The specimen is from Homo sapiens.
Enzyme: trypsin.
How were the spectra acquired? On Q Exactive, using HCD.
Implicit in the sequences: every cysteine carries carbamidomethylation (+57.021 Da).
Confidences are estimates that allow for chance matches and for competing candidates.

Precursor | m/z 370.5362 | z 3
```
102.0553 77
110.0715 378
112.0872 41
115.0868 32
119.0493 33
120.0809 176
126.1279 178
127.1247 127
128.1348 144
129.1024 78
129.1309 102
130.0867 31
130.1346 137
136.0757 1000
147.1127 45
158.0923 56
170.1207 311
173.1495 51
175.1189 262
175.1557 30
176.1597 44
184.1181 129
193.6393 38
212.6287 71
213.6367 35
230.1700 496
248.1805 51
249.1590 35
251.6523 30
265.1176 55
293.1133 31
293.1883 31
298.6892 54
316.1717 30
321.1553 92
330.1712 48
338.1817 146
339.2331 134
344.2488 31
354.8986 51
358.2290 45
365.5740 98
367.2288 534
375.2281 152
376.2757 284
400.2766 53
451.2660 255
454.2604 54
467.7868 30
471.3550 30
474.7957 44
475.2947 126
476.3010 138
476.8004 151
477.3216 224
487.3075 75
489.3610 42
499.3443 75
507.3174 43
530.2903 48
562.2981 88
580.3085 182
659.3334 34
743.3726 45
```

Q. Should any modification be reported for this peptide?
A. Nope.

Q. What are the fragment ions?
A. 175.1189 = y1, 338.1817 = y2, 451.2660 = y3, 580.3085 = y4, 158.0923 = y1-NH3, 321.1553 = y2-NH3, 562.2981 = y4-H2O, 102.0553 = immonium E, 112.0872 = immonium R-NH3, 136.0757 = immonium Y

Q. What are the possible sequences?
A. LESTVEIYR
Confidence in the match: 0.90